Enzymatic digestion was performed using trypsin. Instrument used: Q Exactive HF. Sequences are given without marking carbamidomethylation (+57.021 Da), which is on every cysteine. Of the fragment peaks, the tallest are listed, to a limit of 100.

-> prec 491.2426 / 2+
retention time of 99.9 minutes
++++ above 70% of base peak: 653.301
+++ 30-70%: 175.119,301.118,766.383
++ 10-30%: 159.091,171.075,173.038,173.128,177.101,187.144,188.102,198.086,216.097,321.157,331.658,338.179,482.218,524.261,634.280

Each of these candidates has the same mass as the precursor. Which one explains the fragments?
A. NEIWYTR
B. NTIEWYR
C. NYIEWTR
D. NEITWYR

Option B. Matches among the b and y ions: 1 for A, 6 for B, 1 for C and 3 for D.

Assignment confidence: high, 99%
Annotated peaks: y1 = 175.12 | y2 = 338.18 | y3 = 524.26 | y4 = 653.30 | y5 = 766.38 | b2 = 216.10 | y2-NH3 = 321.16 | b2-H2O = 198.09 | a2 = 188.10 | Imm-W = 159.09